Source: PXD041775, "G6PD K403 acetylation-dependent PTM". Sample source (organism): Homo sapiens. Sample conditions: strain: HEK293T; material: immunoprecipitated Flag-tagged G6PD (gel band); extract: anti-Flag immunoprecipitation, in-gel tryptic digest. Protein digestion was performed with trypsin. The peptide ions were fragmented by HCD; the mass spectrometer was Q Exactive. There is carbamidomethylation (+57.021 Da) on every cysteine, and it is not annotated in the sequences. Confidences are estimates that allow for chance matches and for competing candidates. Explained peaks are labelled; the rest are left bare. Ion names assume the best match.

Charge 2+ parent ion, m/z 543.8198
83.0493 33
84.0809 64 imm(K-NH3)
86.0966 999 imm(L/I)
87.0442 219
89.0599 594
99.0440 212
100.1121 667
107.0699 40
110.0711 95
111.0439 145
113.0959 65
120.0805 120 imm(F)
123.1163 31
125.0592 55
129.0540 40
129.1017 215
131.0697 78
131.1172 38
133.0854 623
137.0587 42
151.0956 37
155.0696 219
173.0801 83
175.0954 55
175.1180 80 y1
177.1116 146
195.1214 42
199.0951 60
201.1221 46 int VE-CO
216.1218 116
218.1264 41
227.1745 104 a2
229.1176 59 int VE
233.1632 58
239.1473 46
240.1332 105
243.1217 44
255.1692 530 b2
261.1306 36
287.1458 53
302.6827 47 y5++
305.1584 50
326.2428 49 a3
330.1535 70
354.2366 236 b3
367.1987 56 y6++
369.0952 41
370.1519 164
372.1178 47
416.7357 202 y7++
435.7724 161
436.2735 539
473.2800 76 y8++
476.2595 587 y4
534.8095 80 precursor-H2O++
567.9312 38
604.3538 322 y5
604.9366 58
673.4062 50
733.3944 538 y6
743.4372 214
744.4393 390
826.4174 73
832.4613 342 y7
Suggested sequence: (fo)-IIVEKPFGR - 80%